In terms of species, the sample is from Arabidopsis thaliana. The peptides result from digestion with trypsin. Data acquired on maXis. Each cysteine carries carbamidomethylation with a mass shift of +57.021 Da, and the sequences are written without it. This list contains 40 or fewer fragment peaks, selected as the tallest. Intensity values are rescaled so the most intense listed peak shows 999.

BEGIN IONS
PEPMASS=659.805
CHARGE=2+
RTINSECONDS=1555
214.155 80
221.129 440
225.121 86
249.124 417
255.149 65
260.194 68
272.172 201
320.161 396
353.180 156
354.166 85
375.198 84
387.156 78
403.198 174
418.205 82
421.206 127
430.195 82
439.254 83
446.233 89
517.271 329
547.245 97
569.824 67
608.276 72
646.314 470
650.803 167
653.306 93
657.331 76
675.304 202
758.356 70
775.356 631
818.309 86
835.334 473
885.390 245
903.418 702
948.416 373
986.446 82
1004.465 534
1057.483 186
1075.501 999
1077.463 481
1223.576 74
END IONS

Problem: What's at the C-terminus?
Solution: Arginine (R)

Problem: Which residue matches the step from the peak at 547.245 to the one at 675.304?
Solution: They sit 128.059 apart, and that matches glutamine (Q) (residue mass 128.059).

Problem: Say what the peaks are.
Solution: 418.205 y3, 547.245 y4, 675.304 y5, 835.334 y6, 948.416 y7, 1077.463 y8, 818.309 y6-NH3, 225.121 b2-NH3, 353.180 b3-H2O, 354.166 b3-NH3, 214.155 a2, 650.803 precursor-H2O(2+)

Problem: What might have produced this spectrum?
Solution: QIEICQEENR, almost certain, 99%

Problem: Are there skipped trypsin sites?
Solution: None present.

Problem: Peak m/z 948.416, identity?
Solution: m/z 948.416 is identified as y7, representing the last 7 residues (ICQEENR), charge 1+.

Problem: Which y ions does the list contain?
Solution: y3, y4, y5, y6, y7 and y8.

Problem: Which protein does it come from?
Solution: Microtubule-associated protein 70-3 (MAP70.3, Q9ZUA3), residues 247 to 256 (not unique: other genes encoding it, 5).